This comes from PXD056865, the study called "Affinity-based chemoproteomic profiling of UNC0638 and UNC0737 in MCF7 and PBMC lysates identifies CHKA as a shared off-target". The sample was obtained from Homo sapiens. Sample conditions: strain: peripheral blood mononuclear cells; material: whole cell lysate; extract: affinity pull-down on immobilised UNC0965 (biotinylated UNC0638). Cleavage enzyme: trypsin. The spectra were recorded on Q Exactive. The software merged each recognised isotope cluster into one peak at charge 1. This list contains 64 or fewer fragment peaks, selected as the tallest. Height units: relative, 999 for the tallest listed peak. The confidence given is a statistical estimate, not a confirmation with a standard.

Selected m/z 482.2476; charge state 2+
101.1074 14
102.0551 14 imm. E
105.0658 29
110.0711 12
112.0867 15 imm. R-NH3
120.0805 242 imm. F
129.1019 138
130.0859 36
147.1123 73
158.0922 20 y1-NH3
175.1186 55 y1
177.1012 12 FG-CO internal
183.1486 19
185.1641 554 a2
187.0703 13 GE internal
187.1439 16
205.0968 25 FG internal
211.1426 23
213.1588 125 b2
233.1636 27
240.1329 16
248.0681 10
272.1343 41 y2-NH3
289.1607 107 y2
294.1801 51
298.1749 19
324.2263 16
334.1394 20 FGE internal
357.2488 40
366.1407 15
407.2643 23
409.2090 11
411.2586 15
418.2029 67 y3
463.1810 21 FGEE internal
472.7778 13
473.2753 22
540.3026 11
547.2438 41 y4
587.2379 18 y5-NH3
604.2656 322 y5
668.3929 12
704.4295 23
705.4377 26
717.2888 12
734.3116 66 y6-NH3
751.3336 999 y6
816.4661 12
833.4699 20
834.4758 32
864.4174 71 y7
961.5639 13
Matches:
1. VIFGEENR 0.99
Modifications: none | Monoisotopic mass: 962.4821 Da | Error: -1.6 ppm | Matched intensity: 78% | Backbone bonds with an ion: 7 of 7 | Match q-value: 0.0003 | Order not shown by the fragments: none